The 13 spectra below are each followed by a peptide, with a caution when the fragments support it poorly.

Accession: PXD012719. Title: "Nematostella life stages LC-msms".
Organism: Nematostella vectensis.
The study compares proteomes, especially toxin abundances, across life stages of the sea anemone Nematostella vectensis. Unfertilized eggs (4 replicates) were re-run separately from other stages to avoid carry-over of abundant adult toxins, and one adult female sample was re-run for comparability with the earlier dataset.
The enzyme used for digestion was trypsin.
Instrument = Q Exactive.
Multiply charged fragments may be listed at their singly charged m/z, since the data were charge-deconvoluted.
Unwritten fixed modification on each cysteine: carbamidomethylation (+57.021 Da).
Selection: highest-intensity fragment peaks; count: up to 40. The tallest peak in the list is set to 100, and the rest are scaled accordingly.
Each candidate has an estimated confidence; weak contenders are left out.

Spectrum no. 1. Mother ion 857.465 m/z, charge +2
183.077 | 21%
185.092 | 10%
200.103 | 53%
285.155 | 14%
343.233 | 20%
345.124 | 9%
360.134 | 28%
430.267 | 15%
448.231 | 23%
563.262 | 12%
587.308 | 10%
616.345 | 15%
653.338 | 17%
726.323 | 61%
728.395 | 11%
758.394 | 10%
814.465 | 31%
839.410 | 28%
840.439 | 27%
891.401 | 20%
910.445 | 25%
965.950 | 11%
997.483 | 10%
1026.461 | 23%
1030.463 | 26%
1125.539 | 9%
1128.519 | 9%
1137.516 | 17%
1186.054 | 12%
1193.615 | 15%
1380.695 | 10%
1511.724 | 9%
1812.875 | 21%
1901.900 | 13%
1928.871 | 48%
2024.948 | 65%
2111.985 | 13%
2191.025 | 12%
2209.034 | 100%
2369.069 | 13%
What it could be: no peptide assigned

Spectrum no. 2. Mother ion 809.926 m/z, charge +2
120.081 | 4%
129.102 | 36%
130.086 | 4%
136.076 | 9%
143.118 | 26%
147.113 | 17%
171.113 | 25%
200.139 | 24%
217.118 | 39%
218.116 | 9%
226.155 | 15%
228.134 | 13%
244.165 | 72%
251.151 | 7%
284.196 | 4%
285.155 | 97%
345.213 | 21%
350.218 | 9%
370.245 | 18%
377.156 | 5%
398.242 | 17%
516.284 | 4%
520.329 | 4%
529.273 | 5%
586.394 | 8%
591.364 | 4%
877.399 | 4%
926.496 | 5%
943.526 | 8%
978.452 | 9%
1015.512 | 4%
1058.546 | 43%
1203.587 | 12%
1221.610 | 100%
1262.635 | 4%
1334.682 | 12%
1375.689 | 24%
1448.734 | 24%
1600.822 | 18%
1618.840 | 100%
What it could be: unassigned

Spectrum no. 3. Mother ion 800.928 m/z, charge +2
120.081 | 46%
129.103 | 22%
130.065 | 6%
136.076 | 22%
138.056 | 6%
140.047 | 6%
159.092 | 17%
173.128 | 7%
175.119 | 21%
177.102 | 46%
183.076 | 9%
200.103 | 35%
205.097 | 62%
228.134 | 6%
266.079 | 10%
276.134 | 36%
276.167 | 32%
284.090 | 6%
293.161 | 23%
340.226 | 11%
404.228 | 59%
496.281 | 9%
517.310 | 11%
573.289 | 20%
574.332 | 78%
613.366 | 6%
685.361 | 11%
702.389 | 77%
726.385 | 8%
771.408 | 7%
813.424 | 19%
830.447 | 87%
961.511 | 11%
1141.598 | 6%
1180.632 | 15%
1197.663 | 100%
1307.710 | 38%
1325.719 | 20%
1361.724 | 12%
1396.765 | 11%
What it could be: no peptide assigned

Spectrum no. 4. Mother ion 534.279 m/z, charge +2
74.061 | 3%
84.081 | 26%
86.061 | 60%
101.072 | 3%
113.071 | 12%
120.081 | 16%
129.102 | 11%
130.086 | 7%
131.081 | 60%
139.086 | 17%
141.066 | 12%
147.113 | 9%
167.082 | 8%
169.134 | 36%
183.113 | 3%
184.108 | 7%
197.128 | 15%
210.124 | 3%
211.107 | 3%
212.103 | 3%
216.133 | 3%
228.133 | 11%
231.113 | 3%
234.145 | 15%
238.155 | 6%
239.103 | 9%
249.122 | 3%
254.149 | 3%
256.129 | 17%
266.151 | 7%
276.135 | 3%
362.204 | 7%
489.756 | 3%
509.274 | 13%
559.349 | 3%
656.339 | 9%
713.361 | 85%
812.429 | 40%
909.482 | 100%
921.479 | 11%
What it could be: none found

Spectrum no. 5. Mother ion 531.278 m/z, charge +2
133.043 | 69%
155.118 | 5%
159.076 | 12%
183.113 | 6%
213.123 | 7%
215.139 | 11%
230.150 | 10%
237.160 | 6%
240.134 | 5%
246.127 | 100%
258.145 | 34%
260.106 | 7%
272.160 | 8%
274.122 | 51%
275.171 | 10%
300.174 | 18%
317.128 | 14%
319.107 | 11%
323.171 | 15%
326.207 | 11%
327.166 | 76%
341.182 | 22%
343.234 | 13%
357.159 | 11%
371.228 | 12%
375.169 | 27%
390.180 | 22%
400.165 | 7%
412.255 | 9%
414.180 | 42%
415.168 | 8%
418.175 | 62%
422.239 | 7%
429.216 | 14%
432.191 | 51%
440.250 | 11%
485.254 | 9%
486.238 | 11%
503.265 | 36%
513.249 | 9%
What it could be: unidentified

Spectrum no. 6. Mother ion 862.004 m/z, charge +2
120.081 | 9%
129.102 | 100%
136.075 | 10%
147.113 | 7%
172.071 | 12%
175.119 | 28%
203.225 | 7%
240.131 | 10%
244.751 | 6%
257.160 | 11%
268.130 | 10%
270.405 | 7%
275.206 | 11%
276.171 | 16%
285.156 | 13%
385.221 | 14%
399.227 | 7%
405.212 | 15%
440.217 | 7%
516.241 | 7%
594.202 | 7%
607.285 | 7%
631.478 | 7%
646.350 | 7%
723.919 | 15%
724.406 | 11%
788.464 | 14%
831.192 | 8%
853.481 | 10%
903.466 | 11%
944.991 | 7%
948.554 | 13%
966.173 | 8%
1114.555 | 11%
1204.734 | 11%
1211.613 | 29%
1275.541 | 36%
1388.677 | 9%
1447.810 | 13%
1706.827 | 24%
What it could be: no reliable match

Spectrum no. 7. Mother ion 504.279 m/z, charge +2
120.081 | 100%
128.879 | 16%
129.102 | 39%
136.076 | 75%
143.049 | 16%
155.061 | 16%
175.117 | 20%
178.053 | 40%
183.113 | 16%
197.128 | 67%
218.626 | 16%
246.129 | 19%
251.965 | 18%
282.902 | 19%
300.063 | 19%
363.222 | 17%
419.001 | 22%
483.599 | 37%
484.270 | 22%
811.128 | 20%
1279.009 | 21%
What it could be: no confident match

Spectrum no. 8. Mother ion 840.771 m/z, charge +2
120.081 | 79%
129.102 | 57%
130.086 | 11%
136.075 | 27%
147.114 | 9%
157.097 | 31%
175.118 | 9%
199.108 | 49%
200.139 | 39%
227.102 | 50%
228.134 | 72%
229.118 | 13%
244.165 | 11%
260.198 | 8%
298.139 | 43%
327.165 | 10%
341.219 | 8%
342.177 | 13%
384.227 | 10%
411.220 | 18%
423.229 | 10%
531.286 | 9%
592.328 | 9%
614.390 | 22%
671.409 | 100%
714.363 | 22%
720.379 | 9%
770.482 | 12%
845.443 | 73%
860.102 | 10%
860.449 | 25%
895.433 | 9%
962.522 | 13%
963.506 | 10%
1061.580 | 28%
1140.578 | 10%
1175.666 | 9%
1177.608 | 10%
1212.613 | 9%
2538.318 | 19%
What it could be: not identified

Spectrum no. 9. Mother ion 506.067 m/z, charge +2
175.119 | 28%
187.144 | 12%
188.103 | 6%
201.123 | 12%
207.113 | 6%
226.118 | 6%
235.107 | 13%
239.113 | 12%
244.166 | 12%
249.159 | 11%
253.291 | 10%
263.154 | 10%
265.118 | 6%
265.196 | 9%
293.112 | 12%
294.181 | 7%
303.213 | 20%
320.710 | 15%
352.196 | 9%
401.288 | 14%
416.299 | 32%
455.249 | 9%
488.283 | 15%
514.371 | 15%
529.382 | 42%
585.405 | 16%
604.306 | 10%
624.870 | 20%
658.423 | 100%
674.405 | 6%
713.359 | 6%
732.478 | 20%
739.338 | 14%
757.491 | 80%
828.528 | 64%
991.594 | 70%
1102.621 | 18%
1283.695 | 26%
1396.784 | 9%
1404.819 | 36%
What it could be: not identified

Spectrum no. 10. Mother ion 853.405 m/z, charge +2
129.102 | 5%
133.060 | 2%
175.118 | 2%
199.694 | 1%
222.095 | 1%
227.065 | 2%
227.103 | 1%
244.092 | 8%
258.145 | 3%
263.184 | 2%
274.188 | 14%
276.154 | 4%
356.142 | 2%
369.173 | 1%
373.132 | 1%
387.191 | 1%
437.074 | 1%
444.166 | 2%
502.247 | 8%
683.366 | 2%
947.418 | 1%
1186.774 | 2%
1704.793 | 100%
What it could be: unidentified

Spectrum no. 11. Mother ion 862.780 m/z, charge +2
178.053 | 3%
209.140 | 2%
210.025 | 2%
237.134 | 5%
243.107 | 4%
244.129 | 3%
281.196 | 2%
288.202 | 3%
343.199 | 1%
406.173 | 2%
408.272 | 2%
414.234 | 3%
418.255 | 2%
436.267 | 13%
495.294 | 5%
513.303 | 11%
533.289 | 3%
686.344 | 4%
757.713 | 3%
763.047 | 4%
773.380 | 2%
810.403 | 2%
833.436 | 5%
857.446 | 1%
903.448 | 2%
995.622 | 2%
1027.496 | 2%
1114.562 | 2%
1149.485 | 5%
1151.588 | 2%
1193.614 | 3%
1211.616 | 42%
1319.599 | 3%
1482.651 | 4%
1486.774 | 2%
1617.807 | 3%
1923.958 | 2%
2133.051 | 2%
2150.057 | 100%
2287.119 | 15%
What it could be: no peptide assigned

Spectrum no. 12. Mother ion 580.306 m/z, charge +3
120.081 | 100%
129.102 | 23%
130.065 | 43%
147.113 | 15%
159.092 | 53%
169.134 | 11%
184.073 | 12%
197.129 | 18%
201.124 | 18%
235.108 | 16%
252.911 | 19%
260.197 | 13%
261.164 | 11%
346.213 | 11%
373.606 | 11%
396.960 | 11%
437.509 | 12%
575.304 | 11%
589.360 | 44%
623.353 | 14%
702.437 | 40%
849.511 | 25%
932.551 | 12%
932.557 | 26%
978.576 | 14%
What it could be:
1. GAIDFAWEFLTEVLK - fairly high
Mods: none
Formula: C84H123N17O23
Organism: Nematostella vectensis
Peak labels: imm(F) at 120.081; y1-H2O at 129.102; y1 at 147.113; imm(W) at 159.092; y2 at 260.197; y5 at 589.360; y6 at 702.437; y7 at 849.511

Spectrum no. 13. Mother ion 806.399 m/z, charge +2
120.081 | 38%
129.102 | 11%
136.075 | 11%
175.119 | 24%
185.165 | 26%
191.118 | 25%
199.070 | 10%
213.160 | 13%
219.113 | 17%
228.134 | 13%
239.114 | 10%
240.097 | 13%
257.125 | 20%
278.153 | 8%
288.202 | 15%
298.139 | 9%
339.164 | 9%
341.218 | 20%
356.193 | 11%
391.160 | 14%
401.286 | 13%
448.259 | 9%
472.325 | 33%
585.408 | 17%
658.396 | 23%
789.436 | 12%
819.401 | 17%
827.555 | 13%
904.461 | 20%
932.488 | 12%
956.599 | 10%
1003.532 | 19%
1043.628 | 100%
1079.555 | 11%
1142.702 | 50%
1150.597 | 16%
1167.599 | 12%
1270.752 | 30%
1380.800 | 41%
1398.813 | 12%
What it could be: none found